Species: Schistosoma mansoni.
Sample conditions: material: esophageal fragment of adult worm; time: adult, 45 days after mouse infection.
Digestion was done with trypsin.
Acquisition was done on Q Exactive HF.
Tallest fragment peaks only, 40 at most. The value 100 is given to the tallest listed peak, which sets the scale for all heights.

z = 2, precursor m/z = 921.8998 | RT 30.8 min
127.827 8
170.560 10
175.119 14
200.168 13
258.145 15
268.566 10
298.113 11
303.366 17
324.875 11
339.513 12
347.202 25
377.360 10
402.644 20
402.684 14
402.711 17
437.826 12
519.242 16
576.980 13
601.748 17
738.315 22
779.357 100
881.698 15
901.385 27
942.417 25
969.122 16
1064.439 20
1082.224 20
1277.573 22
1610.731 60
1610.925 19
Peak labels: [(519.24, "y5"), (779.36, "y7"), (942.42, "y8"), (1277.57, "y11"), (738.32, "b8"), (901.39, "b9"), (1064.44, "b10"), (258.15, "y2-H2O")]
Plausible peptides:
#1 AANGHDTAYYPYGGEEK - 90%
PTMs: none
Calculated mass: 1841.7857 Da
Precursor mass error: -0.3 ppm
Matched intensity: 40%
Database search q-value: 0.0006
Residues whose order the peaks leave open: A1-D6, T7-A8, P11-Y12, G13-K17